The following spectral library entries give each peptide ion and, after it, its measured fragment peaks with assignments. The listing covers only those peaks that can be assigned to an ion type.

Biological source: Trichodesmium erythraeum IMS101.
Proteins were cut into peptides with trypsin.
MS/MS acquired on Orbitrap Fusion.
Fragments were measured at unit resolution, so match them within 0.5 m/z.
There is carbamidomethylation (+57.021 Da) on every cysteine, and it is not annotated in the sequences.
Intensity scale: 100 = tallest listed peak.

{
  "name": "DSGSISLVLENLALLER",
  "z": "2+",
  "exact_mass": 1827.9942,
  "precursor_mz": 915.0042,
  "peaks": {"175.01": [28, "y1 or a2"],"203.04": [12, "b2"],"231.96": [9, "a3"],"241.94": [8, "b3-H2O"],"304.11": [16, "y2"],"329.05": [42, "b4-H2O"],"347.03": [23, "b4"],"417.17": [18, "y3"],"432.09": [7, "a5"],"442.08": [15, "b5-H2O"],"513.20": [12, "y4-NH3"],"529.20": [15, "b6-H2O"],"530.22": [16, "y4"],"547.25": [13, "b6"],"601.30": [16, "y5"],"714.36": [8, "y6"],"811.39": [9, "y7-NH3"],"828.37": [48, "y7"],"829.39": [22, "y7 M+1"],"940.40": [9, "y8-NH3"],"957.38": [44, "y8"],"958.47": [25, "y8 M+1"],"1070.49": [100, "y9"],"1071.49": [69, "y9 M+1"],"1169.52": [73, "y10"],"1282.65": [32, "y11"],"1283.62": [30, "y11 M+1"],"1369.69": [49, "y12"]}
}
Estimated probability: 99%

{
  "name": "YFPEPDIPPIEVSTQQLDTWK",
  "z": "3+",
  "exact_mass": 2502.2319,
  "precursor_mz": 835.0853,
  "peaks": {"147.02": [50, "y1"],"159.01": [45, "immonium W"],"283.06": [100, "a2"],"434.15": [62, "y3"],"549.14": [58, "y4"],"662.25": [80, "y5"],"743.34": [73, "b13^2"],"749.17": [45, "b6"],"790.35": [86, "y6"],"821.84": [83, "y14^2"],"844.41": [48, "b7-H2O"],"862.28": [78, "b7"],"863.34": [49, "b7 M+1"],"912.34": [75, "b16-H2O^2"],"918.34": [49, "y7"],"941.42": [44, "b8-H2O"],"1019.41": [46, "y8"],"1106.37": [85, "y9"]}
}
Estimated probability: 99%

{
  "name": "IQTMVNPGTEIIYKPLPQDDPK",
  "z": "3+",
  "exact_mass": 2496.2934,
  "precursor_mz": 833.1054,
  "peaks": {"147.04": [19, "y1"],"225.02": [26, "b2-NH3"],"242.10": [51, "b2"],"244.07": [100, "y2"],"325.11": [39, "b3-H2O"],"341.10": [17, "y3-H2O"],"342.15": [20, "y3-NH3"],"343.09": [42, "b3"],"359.11": [24, "y3"],"456.11": [60, "b4-H2O or y4-H2O"],"699.21": [70, "y6"],"700.26": [31, "y6 M+1"],"905.93": [47, "y16^2"],"909.41": [93, "y8"],"963.41": [24, "y17^2"],"1003.43": [27, "b18-H2O^2 or y18-H2O^2"],"1037.54": [28, "y9"],"1200.49": [45, "y10"],"1201.50": [27, "y10 M+1"],"1313.52": [35, "y11"]}
}
Estimated probability: 99%

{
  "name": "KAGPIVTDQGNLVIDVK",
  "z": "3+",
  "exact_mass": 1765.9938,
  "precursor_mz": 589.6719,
  "peaks": {"129.13": [31, "b3^2 or y1-H2O"],"147.09": [28, "y1"],"246.21": [69, "y2"],"361.16": [84, "y3"],"362.10": [15, "y3 M+1"],"439.27": [23, "a5"],"450.20": [20, "b5-NH3"],"467.26": [85, "b5"],"468.24": [21, "b5 M+1"],"474.24": [67, "y4"],"475.25": [18, "y4 M+1"],"532.25": [18, "b11-H2O^2"],"538.33": [21, "a6"],"566.30": [100, "b6"],"567.30": [29, "b6 M+1"],"573.30": [81, "y5"],"574.30": [25, "y5 M+1"],"667.35": [19, "b7"],"686.36": [39, "y6"],"687.35": [19, "y6 M+1"],"704.22": [95, "b14^2"],"782.38": [40, "b8"],"800.39": [26, "y7"],"857.47": [46, "y8"],"858.40": [23, "y8 M+1"],"1063.46": [17, "b11-H2O"],"1081.43": [25, "b11"],"1082.51": [15, "b11 M+1"]}
}
Estimated probability: 99%